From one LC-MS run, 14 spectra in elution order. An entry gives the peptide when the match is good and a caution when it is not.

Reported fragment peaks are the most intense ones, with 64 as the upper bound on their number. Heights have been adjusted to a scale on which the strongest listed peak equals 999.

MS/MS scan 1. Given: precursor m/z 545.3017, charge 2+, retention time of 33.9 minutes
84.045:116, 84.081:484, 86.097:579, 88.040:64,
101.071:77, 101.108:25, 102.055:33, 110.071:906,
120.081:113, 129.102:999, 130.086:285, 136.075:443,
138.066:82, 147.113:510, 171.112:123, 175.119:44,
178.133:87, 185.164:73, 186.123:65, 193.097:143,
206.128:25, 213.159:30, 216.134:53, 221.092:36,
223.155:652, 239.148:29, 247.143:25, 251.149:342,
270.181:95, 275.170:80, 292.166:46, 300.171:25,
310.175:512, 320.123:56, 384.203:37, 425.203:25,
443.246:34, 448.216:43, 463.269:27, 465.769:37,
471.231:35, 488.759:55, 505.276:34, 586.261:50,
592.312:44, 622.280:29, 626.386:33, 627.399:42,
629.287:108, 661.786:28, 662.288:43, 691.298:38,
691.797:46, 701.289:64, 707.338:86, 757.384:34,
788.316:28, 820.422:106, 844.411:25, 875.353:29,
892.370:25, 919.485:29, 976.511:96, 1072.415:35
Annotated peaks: 84.045: Imm-E-H2O, 84.081: Imm-K-NH3, 86.097: Imm-L/I, 88.040: Imm-D, 101.108: Imm-K, 102.055: Imm-E, 129.102: y1-H2O, 130.086: y1-NH3, 147.113: y1, 171.112: b2, 270.181: b3, 463.269: y4, 488.759: y9(2+), 592.312: y5, 707.338: y6, 820.422: y7, 919.485: y8, 976.511: y9
Candidate: IGVLDEGKMK (very high)
Mods: none
Theoretical neutral mass: 1088.5900 Da
Backbone bonds with an ion: 7 of 9
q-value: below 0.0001
Taxon: Homo sapiens
Likely interfering peptide: HIGYDDSSKGFDYK/3 at m/z 544.58, with 251.149: b2, 310.175: y2, 425.203: y3, 471.231: b4, 586.261: b5, 629.287: y5, 701.289: b6, 757.384: y6, 788.316: b7, 875.353: b8

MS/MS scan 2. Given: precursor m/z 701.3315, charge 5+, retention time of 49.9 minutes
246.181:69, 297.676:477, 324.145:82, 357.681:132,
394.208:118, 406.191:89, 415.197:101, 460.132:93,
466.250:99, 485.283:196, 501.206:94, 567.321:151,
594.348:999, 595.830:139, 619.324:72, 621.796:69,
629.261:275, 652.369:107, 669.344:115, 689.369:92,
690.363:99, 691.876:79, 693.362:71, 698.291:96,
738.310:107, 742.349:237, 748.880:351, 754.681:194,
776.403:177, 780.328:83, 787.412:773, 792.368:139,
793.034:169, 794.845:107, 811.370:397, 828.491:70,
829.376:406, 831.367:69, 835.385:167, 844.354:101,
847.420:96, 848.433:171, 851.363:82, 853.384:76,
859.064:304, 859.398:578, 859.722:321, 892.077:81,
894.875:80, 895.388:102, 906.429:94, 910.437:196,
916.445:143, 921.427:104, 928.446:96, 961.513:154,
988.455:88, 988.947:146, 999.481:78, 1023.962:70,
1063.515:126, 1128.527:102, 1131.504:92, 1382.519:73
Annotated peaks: 297.676: y5(2+), 406.191: b7-H2O(2+), 415.197: b7(2+), 501.206: b4, 594.348: y5, 629.261: b5, 742.349: b6, 754.681: y20(3+), 792.368: y21(3+), 811.370: b7-H2O, 829.376: b7, 835.385: y22(3+), 859.064: y23(3+), 859.398: y23(3+) isotope, 892.077: y24(3+), 910.437: b8-H2O, 928.446: b8, 988.455: y17(2+), 999.481: b9, 1023.962: y18(2+), 1128.527: b10, 1131.504: y20(2+)
Candidate: AYHEQLSVAEITNACFEPANQM[+15.9949]VKCDPRHGK (high)
Mods: oxidation on M22
Theoretical neutral mass: 3501.6228 Da
Backbone bonds with an ion: 11 of 30
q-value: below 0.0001

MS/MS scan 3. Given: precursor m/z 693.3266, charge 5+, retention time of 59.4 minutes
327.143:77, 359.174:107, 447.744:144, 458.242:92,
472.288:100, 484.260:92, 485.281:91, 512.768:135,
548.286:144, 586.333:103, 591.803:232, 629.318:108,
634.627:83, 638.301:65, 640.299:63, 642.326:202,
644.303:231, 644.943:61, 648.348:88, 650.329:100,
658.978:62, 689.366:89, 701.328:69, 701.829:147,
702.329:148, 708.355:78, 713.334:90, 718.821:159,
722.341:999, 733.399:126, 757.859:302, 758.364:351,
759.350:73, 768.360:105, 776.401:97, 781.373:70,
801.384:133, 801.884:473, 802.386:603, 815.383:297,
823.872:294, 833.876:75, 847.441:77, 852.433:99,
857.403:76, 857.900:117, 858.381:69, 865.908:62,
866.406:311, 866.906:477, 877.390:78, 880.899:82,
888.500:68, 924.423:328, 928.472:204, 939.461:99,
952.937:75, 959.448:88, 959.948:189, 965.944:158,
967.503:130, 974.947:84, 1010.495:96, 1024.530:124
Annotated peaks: 472.288: y4, 484.260: y8(2+), 512.768: y9(2+), 548.286: y10(2+), 586.333: y5, 591.803: y11(2+), 634.627: y19(3+), 642.326: y12(2+), 713.334: y14-H2O(2+), 722.341: y14(2+), 733.399: y6, 757.859: y15(2+), 758.364: y15(2+) isotope, 781.373: b14(2+), 866.406: precursor(4+), 924.423: b17(2+), 965.944: b18-H2O(2+), 967.503: y8, 974.947: b18(2+), 1024.530: y9
Candidate: GLTEGLHGFHVHEFGDNTAGCTSAGPHFNPLSR (high)
Mods: none
Theoretical neutral mass: 3461.5960 Da
Backbone bonds with an ion: 12 of 32
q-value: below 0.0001
Taxon: Homo sapiens

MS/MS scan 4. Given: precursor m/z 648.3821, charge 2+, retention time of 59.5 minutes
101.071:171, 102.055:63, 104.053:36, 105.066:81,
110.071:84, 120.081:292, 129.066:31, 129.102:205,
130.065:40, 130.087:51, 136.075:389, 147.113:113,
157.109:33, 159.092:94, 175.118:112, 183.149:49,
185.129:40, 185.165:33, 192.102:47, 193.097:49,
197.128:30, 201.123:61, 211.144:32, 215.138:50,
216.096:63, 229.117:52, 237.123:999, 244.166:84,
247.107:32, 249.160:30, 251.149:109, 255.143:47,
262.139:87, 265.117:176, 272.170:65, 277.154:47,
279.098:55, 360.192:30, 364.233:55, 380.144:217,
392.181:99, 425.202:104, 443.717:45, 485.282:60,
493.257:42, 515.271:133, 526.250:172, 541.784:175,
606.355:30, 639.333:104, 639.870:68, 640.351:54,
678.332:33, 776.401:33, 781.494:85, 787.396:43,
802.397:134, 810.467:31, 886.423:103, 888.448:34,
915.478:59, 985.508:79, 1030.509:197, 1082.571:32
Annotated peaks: 157.109: y1-H2O, 159.092: Imm-W, 175.118: y1, 255.143: y2-NH3, 272.170: y2, 515.271: y4, 639.870: precursor-NH3(2+), 781.494: b7
Candidate: RIIVAIDGWPR (high)
Mods: none
Theoretical neutral mass: 1294.7510 Da
Backbone bonds with an ion: 3 of 10
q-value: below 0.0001
Taxon: Homo sapiens

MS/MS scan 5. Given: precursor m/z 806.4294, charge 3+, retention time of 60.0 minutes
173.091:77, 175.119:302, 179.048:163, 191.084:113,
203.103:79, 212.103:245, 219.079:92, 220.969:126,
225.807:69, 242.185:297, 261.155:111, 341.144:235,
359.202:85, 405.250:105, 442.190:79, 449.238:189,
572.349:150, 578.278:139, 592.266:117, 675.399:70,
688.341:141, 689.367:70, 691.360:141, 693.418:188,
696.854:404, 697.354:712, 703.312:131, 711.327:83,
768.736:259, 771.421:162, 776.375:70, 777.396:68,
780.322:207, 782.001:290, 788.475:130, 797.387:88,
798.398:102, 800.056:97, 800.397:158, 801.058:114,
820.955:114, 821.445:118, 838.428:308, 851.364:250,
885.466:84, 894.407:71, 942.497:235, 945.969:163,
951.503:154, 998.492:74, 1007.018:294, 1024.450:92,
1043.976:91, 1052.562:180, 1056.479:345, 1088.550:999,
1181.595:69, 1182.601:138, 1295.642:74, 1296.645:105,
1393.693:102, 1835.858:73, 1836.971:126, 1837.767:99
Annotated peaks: 175.119: y1, 242.185: b2, 405.250: b3, 572.349: y5, 768.736: y20(3+), 771.421: y14(2+), 820.955: y15(2+), 942.497: y17(2+), 1007.018: y18(2+), 1088.550: y19(2+)
Candidate: LKYENEVALRQSVEADINGLR (high)
Mods: none
Theoretical neutral mass: 2416.2710 Da
Backbone bonds with an ion: 8 of 20
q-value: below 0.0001
Taxon: Homo sapiens

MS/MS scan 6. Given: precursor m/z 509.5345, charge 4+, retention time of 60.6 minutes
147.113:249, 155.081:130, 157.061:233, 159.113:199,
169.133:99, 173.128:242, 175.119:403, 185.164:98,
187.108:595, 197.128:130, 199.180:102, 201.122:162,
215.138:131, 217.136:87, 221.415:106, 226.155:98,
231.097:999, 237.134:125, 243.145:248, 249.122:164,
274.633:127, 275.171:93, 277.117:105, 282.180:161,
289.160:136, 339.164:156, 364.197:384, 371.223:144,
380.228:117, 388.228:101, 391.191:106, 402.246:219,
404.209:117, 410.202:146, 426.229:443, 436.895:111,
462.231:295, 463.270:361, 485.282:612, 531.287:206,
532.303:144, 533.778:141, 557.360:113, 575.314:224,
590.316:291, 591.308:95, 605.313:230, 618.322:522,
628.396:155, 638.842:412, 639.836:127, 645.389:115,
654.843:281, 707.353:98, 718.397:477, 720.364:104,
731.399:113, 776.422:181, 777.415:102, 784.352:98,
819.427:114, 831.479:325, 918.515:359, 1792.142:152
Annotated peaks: 147.113: y1, 201.122: y2-NH3, 275.171: y3, 364.197: b3, 371.223: b7-H2O(2+), 380.228: b7(2+), 404.209: y4, 426.229: y12(3+), 463.270: b4, 532.303: y5, 590.316: y11(2+), 638.842: y12(2+), 645.389: y6, 776.422: y7
Candidate: [+42.0106]-ALHVPKAPGFAQMLKEGAK (very high)
Mods: acetylation on the N-terminus
Theoretical neutral mass: 2034.1085 Da
Backbone bonds with an ion: 10 of 18
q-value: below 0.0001
Taxon: Homo sapiens

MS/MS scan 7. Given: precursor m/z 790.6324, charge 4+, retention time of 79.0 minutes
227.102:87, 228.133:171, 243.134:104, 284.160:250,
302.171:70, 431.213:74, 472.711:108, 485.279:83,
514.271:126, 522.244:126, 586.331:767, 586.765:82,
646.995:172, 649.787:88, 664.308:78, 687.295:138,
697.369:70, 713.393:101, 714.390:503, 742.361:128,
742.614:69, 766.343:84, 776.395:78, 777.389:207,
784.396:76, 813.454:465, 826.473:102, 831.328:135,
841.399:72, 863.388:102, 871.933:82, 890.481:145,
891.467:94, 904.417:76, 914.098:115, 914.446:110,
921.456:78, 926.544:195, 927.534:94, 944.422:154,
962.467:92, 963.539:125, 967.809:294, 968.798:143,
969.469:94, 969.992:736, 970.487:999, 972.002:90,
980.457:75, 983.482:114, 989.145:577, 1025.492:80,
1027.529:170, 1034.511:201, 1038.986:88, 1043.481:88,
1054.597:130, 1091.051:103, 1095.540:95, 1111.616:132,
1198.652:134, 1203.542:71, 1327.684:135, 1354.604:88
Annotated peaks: 514.271: y8(2+), 664.308: y5, 713.393: y6-CH4SO, 777.389: y6, 826.473: y7-CH4SO, 863.388: b15(2+), 890.481: y7, 963.539: y8-CH4SO, 989.145: y24(3+), 1027.529: y8
Candidate: GHPEFSTNRQQDAQEFFLHLINM[+15.9949]VER (low)

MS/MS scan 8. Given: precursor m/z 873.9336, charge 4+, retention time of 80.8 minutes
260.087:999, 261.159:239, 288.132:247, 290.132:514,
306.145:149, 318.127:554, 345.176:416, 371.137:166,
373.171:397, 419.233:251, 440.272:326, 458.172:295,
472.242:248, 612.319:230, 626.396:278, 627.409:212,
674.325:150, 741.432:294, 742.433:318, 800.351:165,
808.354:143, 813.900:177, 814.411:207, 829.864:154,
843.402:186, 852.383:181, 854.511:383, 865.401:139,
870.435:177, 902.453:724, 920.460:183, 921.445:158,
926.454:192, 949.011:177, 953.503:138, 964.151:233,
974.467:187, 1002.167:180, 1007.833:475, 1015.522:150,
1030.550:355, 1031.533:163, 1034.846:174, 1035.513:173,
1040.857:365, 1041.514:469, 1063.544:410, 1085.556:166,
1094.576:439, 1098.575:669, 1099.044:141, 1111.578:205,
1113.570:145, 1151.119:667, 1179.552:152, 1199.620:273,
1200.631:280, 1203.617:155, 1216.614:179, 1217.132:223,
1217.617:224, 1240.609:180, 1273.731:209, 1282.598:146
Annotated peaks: 260.087: b3, 345.176: a4, 373.171: b4, 440.272: y3, 472.242: b5, 612.319: y5, 813.900: y15(2+), 870.435: y16(2+), 926.454: y26(3+), 953.503: y8, 964.151: y27(3+), 1007.833: y28(3+), 1040.857: y29(3+), 1094.576: y10-NH3, 1111.578: y10, 1179.552: b11-H2O, 1217.132: y23(2+), 1240.609: y11
Candidate: SGDIVMIQSEHTGAIDVLSADLESADLLGDHRK (high)
Mods: none
Theoretical neutral mass: 3491.7202 Da
Backbone bonds with an ion: 13 of 32
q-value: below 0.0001
Taxon: Homo sapiens

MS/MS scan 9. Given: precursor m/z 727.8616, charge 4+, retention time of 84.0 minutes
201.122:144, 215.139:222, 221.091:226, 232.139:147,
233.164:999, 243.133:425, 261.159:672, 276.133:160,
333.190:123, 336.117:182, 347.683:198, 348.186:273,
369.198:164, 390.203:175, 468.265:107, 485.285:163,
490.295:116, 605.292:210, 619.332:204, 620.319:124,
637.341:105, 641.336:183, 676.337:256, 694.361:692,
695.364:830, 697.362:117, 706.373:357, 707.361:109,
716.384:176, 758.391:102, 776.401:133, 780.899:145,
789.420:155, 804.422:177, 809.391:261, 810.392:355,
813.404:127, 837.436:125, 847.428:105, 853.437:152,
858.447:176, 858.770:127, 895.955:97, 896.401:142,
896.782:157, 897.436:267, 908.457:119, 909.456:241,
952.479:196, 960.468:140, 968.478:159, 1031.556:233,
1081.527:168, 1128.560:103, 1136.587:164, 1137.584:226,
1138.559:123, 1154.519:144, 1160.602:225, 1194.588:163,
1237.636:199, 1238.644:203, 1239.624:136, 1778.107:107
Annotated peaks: 221.091: b2, 333.190: y2, 336.117: b3, 637.341: y11(2+), 716.384: y13(2+), 780.899: y14(2+), 837.436: y15(2+), 858.447: y23(3+), 896.782: y24(3+), 1031.556: y9, 1160.602: y10
Candidate: GYDYGPHFQGILEASLEGDSGRLLWK (high)
Mods: none
Theoretical neutral mass: 2907.4192 Da
Backbone bonds with an ion: 9 of 25
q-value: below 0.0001
Taxon: Homo sapiens
Likely interfering peptide: FLEFQYLTGGLVDPEVHGR/3 at m/z 726.37, with 232.139: y2, 261.159: b2, 369.198: y3, 390.203: b3, 468.265: y4, 694.361: y6, 809.391: y7, 908.457: y8

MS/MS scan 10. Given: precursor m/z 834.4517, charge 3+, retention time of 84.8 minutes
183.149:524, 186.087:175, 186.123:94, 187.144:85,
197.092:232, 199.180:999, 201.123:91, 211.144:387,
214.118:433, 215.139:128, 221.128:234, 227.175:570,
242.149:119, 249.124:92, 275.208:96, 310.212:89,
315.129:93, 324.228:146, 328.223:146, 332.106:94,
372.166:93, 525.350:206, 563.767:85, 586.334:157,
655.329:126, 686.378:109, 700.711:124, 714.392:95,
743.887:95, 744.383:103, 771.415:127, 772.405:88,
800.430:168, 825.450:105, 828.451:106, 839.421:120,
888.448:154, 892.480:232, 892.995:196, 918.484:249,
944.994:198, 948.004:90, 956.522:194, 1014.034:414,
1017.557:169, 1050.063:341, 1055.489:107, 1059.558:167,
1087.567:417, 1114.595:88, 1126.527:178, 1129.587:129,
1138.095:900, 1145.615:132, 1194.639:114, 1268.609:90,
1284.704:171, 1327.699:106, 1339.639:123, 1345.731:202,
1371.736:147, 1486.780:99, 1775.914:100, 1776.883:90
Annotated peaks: 186.123: internal KG, 187.144: internal LT-CO, 199.180: a2, 201.123: internal TV, 215.139: internal LT, 221.128: internal TF-CO, 227.175: b2, 242.149: internal QL, 249.124: internal TF, 310.212: b3-H2O, 328.223: b3, 686.378: y14(2+), 743.887: y15(2+), 744.383: y15(2+) isotope, 800.430: y16(2+), 828.451: precursor-H2O(3+), 892.480: y18(2+), 948.004: y19-NH3(2+), 956.522: y19(2+), 1014.034: y20(2+), 1059.558: y11, 1087.567: y21(2+), 1129.587: y22-NH3(2+), 1138.095: y22(2+), 1194.639: y23(2+), 1284.704: y13, 1371.736: y14, 1486.780: y15
Candidate: ILTFDQLALDSPKGCGTVLLSGPR (high)
Mods: none
Theoretical neutral mass: 2500.3359 Da
Backbone bonds with an ion: 11 of 23
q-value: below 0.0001
Taxon: Homo sapiens
Likely interfering peptide: VNPSQTHNNLYAWGQETGAPILTDDVSLQVFMDHLKK/5 at m/z 834.22, with 214.118: b2, 275.208: y2, 525.350: y4, 771.415: y6, 918.484: y7, 1017.557: y8, 1145.615: y9, 1268.609: b11, 1339.639: b12, 1345.731: y11

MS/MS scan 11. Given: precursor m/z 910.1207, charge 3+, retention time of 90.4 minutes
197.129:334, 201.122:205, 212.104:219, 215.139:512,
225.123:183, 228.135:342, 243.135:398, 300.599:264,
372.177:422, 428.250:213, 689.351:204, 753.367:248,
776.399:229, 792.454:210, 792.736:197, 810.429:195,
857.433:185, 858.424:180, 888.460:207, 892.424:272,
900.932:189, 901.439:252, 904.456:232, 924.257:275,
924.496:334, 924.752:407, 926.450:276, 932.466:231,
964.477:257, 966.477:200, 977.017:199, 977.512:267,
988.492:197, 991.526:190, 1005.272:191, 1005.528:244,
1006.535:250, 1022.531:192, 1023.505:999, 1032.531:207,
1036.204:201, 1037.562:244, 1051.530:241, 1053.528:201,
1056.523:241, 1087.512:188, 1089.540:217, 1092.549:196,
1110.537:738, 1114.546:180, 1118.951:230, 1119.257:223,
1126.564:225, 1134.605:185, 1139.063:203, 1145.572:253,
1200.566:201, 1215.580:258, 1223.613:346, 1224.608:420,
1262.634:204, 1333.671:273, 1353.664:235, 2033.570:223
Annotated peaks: 428.250: b4, 753.367: b12(2+), 892.424: y15(2+), 904.456: precursor-NH3(3+), 926.450: y8, 1023.505: y9, 1110.537: y10, 1215.580: y20(2+), 1223.613: y11, 1224.608: y11 isotope
Candidate: IGKEQELFFFHELSPGSCFFLPR (high)
Mods: none
Theoretical neutral mass: 2727.3519 Da
Backbone bonds with an ion: 7 of 22
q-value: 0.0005
Taxon: Homo sapiens

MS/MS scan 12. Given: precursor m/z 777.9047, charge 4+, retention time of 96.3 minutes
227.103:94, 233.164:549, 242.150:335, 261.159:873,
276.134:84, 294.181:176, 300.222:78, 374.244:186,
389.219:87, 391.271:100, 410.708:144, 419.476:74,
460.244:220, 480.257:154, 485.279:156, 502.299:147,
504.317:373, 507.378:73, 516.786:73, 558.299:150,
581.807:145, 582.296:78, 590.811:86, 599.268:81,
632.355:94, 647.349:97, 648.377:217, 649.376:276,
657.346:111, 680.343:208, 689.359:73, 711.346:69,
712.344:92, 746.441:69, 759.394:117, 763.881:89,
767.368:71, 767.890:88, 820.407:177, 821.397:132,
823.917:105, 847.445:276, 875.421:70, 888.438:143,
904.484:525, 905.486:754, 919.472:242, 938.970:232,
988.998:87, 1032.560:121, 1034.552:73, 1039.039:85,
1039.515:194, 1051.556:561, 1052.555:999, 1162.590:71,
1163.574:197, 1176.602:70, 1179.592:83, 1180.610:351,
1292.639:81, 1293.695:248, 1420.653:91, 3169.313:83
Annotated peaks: 410.708: b6(2+), 460.244: b7(2+), 516.786: b8(2+), 558.299: b9-H2O(2+), 657.346: b5, 746.441: y7, 767.368: y13(2+), 820.407: b6, 823.917: y14(2+), 888.438: y15(2+), 905.486: y23(3+), 919.472: b7, 938.970: y16(2+), 1032.560: b8, 1039.039: y18(2+), 1176.602: y10, 1420.653: y12
Candidate: HRTYVYVLTVTELLEDWEDSVSIGRK (high)
Mods: none
Theoretical neutral mass: 3107.5928 Da
Backbone bonds with an ion: 12 of 25
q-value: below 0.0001

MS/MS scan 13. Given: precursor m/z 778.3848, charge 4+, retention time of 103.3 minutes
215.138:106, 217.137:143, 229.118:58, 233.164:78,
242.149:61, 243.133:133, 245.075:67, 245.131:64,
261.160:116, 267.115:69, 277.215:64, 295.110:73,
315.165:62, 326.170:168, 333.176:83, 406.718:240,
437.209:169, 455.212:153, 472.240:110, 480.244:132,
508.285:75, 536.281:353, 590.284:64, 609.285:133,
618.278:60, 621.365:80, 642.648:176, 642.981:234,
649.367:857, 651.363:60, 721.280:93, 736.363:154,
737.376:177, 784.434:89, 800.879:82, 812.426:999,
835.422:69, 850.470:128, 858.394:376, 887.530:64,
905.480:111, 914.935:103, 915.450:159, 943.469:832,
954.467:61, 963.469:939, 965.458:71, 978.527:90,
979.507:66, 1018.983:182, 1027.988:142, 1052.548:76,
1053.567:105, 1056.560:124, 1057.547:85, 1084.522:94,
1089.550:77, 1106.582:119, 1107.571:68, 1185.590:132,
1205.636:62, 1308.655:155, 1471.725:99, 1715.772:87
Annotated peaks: 215.138: internal LE-CO, 217.137: internal MI-CO, 229.118: internal EV, 242.149: internal QL, 243.133: internal LE, 245.075: internal DE, 245.131: internal MI, 267.115: internal YM-CO, 295.110: internal YM, 315.165: y3-H2O, 326.170: internal PID, 333.176: y3, 406.718: b7(2+), 437.209: b4, 455.212: internal EPID, 472.240: b8(2+), 480.244: y4, 508.285: a5, 536.281: b5, 609.285: y5, 618.278: internal PIDEY, 621.365: a6, 642.648: y16(3+), 642.981: y16(3+) isotope, 649.367: b6, 721.280: internal PIDEYC, 736.363: y12(2+), 737.376: y6, 784.434: a7, 800.879: y13(2+), 812.426: b7, 850.470: y7, 858.394: y14(2+), 914.935: y15(2+), 943.469: b8, 954.467: y16-H2O(2+), 963.469: y16(2+), 978.527: y8, 1018.983: y17-H2O(2+), 1027.988: y17(2+), 1056.560: b9, 1084.522: y18(2+), 1089.550: y9-NH3, 1106.582: y9, 1185.590: b10, 1205.636: y10, 1308.655: y11, 1471.725: y12, 1715.772: y14
Candidate: HGLEVIYMIEPIDEYCVQQLKEFEGK (very high)
Mods: none
Theoretical neutral mass: 3109.5140 Da
Backbone bonds with an ion: 20 of 25
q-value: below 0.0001
Taxon: Homo sapiens

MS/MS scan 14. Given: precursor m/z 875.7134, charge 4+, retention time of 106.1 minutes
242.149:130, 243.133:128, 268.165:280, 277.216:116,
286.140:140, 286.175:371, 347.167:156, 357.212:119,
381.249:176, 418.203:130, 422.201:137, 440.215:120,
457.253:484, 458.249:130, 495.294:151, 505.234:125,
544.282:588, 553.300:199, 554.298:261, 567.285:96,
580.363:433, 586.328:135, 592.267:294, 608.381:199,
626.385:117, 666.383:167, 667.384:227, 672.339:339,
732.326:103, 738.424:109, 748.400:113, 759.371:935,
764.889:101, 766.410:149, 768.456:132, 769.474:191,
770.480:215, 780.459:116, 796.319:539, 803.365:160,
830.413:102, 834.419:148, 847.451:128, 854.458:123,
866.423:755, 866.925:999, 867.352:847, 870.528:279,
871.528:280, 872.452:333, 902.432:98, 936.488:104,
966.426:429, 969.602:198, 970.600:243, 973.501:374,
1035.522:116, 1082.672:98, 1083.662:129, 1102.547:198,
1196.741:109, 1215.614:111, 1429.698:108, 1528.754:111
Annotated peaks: 242.149: internal IAG, 268.165: b3-H2O, 286.175: b3, 381.249: b4-H2O, 457.253: y4, 544.282: y5, 626.385: b7, 672.339: y6, 759.371: y7, 872.452: y8, 973.501: y9, 1102.547: y10
Candidate: AITIAGVPQSVTECVKQICLVMLETLSQSPQGR (high)
Mods: none
Theoretical neutral mass: 3498.8248 Da
Backbone bonds with an ion: 9 of 32
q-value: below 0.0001
Taxon: Homo sapiens

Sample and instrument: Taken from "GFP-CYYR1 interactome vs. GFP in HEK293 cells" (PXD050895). The sample was sourced from Homo sapiens. Experimental condition: strain: HEK293; material: cell lysate; extract: GFP-Trap affinity pull-down. Protease used: trypsin. How were the spectra acquired? On Q Exactive HF-X, using HCD.